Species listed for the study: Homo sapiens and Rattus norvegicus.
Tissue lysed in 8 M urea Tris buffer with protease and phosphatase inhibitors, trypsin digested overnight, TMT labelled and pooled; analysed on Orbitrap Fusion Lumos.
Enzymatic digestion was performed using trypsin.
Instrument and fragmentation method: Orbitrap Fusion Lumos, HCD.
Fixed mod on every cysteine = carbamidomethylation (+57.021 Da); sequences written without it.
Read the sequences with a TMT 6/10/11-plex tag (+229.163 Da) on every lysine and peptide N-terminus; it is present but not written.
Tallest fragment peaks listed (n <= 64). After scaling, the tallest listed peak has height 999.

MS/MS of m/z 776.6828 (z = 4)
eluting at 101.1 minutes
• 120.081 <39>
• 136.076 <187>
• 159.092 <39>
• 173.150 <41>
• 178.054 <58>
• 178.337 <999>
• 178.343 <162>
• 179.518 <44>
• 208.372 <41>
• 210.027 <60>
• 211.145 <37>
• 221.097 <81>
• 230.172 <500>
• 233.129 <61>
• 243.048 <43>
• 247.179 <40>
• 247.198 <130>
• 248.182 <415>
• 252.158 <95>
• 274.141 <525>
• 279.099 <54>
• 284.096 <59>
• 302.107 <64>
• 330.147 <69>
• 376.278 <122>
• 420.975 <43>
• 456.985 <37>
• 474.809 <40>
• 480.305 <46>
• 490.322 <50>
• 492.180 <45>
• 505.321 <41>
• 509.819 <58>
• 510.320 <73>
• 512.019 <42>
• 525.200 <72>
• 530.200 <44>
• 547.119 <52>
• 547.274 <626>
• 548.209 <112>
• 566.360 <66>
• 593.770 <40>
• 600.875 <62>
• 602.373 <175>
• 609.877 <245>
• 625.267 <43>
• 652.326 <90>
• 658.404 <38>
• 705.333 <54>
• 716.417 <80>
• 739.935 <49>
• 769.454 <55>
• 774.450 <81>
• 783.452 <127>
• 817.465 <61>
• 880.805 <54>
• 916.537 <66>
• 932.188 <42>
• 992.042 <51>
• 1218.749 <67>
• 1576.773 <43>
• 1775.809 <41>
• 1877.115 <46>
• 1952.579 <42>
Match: RYTIAALLSPYSYSTTAVVTNPKE, 0.90
Mods: only the fixed ones
Elemental formula: C136[13C]8H229N31[15N]2O42
Calculated monoisotopic mass: 3102.7007 Da
Share of listed intensity explained: 28%
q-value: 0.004
Protein: Transthyretin (TTR, P02766)
Position in protein: 124-147
Taxon: Homo sapiens
Stretches of unproven order: R1-L7, Y13-V18, K23-E24
Fragment matches:
ion	m/z
whole tag	230.172
b9(2+)	609.877
immonium Y	136.076
y3	602.373
b12(2+)	783.452
b12-H2O(2+)	774.450
y4	716.417
b7(2+)+i	510.320
b9	1218.749
b8(2+)	566.360
y6	916.537
b9-H2O(2+)	600.875
y5	817.465
b7(2+)	509.819
b11(2+)	739.935
y2	505.321
b10(2+)	658.404